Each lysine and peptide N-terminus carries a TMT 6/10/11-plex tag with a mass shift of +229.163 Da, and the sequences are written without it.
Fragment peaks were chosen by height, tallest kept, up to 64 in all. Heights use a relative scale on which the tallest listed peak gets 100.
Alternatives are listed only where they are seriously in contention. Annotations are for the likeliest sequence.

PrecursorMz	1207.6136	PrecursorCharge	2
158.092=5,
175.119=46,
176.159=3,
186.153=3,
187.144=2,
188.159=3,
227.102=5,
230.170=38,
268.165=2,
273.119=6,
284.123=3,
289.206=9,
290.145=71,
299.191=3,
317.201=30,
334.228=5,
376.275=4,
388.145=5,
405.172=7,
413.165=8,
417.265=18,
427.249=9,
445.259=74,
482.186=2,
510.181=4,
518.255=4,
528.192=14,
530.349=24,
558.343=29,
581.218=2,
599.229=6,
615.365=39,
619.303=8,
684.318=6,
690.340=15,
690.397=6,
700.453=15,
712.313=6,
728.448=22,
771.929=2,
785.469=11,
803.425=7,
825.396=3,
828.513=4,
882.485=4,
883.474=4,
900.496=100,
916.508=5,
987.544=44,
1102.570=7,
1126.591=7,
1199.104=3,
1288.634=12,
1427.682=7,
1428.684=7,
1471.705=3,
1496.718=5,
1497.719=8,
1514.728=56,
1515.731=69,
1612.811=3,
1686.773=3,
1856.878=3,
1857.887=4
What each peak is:
900.496 → b7
445.259 → b2
290.145 → y2
1515.731 → y14 isotope
1514.728 → y14
175.119 → y1
987.544 → y9
615.365 → b4
230.170 → intact tag
317.201 → b1
558.343 → b3
530.349 → a3
728.448 → b5
417.265 → a2
690.340 → y6
700.453 → a5
528.192 → int. PEGED
1288.634 → y12
785.469 → b6
289.206 → a1
427.249 → b2-H2O
1497.719 → y14-H2O isotope
413.165 → int. PEGE
619.303 → y5
1102.570 → y10
405.172 → y3
1428.684 → b12 isotope
803.425 → y7
1427.682 → b12
1126.591 → b9
599.229 → int. PEGEDA
273.119 → y2-NH3
158.092 → y1-NH3
1496.718 → y14-H2O
388.145 → y3-NH3
916.508 → y8
227.102 → int. PE
882.485 → b7-H2O
1857.887 → y18 isotope
518.255 → y4
883.474 → b7-NH3
1686.773 → y16
284.123 → int. PEG
1199.104 → parent-NH3++
1856.878 → y18
Assignment: SQIGLGDPEGEDALIATIDDR, 0.99
PTMs: only the fixed ones
Theoretical neutral mass: 2413.2176 Da
Matched intensity: 93%
Residues the ladder does not order: P8-E9, G10-E11

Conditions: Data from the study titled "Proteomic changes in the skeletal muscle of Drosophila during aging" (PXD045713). Species of origin: Drosophila melanogaster. Experimental condition: run type: fraction series; strain: w1118; material: thorax (skeletal muscle), male; mixed conditions: age 1 week and 8 weeks; fraction: 1. For digestion, trypsin was used. Instrument: Orbitrap Fusion (fragmentation by HCD).